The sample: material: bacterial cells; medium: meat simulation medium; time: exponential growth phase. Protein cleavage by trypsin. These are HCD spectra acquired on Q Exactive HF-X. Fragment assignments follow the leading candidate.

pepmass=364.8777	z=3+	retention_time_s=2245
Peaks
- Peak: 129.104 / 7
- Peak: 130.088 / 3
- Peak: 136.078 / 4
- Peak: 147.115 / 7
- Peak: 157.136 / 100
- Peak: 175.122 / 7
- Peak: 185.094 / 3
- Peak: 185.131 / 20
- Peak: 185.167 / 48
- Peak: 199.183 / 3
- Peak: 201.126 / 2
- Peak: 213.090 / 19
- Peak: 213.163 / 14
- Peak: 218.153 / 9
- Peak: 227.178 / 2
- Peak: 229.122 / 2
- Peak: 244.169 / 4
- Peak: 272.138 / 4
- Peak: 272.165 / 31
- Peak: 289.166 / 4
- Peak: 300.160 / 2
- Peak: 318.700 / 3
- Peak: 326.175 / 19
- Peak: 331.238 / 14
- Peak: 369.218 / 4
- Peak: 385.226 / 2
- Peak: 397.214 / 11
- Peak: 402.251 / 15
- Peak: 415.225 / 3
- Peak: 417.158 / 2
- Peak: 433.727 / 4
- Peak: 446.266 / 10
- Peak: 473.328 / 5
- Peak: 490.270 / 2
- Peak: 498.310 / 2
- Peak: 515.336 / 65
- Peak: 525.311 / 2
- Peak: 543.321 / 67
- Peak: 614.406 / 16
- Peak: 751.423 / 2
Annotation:
| m/z | ion |
|---|---|
| 136.078 | imm. Y |
| 175.122 | y1 |
| 199.183 | a2 |
| 227.178 | b2 |
| 318.700 | y5^2 |
| 433.727 | y7^2 |
| 473.328 | y4 |
| 490.270 | y8^2 |
| 751.423 | y6 |
Interpretation: ILDDYGLKR, probability 0.90
Modifications: none | Formula: C49H81N13O15 | Calculated monoisotopic mass: 1091.5975 Da | Error: +12.6 ppm | Matched intensity: 6% | Cleavages seen: 6 of 8 | Observed mass: 1091.611 Da | Residues whose order the peaks leave open: G6-K8